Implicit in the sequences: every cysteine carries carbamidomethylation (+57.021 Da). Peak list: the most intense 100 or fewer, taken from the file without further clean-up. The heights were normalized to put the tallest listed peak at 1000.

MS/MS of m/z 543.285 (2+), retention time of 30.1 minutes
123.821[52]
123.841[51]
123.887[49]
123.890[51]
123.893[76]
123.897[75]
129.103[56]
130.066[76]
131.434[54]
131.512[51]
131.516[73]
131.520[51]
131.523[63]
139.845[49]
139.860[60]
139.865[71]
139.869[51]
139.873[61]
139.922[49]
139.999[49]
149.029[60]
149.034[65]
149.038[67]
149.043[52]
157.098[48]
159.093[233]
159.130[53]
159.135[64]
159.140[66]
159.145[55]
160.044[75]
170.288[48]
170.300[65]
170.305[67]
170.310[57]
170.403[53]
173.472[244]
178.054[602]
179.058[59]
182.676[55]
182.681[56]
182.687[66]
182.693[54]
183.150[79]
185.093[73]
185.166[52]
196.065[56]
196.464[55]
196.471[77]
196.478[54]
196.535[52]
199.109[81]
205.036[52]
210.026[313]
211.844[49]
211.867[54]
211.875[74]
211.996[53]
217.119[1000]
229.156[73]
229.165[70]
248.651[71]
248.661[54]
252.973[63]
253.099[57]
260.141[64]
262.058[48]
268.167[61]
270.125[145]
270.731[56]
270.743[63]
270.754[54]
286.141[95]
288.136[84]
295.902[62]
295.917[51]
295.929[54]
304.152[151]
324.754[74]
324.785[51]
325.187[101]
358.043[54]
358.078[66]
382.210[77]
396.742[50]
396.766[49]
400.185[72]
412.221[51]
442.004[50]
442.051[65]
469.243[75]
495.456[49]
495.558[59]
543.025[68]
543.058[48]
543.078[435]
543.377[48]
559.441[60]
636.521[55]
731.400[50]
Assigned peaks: 217.119 -> y(2); 159.093 -> imm. W; 304.152 -> y(3); 270.125 -> b(2)-H2O; 325.187 -> int. PIN; 286.141 -> y(3)-H2O; 288.136 -> b(2); 199.109 -> y(2)-H2O; 382.210 -> int. GPIN; 400.185 -> y(4)-H2O; 260.141 -> a(2); 268.167 -> int. LGP; 412.221 -> int. PINS
Top hit: WTLGPINSPT
Confidence in the match: 30%

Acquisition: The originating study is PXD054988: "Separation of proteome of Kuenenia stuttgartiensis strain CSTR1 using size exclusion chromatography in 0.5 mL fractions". Sample organism: Candidatus Kuenenia stuttgartensis. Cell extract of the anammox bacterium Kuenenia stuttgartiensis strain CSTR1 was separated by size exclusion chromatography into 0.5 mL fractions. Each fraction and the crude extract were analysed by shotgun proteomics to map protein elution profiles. The protease used was trypsin. Run on Orbitrap Fusion, fragmented with HCD.